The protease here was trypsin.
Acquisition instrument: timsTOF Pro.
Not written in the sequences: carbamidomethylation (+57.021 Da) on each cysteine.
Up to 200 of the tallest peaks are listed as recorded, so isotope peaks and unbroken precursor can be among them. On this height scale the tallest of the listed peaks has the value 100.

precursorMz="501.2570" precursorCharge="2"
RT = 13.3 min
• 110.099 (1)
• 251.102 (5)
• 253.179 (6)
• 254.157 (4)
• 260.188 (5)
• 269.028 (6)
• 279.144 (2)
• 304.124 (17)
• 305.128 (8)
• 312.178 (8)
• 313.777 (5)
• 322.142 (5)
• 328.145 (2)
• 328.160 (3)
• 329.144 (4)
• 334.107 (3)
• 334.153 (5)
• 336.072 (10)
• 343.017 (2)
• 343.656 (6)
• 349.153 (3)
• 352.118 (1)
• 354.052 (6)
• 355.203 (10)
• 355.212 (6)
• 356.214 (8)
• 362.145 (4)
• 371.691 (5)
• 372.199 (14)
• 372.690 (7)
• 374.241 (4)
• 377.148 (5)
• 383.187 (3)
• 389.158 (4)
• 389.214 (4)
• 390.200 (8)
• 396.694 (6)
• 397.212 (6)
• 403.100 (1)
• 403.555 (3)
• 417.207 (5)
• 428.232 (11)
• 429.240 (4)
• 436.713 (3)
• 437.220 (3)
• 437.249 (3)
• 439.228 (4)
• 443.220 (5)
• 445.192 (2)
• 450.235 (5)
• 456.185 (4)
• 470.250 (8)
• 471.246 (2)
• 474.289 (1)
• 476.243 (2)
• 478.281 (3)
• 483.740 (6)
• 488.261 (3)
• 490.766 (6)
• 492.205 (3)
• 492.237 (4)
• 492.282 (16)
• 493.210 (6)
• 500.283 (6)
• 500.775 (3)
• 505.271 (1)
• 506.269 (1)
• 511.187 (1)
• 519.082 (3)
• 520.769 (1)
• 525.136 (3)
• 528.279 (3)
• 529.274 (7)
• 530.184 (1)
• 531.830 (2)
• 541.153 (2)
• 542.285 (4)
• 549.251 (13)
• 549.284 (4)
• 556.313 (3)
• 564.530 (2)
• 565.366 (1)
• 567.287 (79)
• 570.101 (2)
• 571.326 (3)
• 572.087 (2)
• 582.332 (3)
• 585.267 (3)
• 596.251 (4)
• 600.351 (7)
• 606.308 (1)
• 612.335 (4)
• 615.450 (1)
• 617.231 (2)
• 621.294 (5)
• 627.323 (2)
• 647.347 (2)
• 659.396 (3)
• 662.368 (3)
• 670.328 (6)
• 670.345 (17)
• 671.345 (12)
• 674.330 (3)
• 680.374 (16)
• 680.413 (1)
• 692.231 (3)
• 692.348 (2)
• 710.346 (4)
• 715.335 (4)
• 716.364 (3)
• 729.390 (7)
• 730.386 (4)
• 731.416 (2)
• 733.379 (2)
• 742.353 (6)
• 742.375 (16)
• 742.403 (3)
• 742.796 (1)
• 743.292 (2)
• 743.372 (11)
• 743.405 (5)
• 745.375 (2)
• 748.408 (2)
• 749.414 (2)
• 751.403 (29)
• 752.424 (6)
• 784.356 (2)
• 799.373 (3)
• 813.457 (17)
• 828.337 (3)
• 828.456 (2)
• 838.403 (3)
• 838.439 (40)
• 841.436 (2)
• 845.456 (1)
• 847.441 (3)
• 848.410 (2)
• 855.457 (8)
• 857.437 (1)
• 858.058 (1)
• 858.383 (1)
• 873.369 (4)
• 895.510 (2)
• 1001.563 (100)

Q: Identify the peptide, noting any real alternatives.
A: YSAIPDHAK
Confidence: 0.99
Alternatives: none close

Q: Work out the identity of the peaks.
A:
* 251.10 = b2
* 304.12 = b3-H2O
* 305.13 = b3-H2O isotope
* 322.14 = b3
* 355.21 = y3
* 417.21 = b4-H2O
* 549.28 = y5-H2O
* 567.29 = y5
* 662.37 = y6-H2O
* 680.37 = y6
* 751.40 = y7
* 784.36 = b7
* 838.44 = y8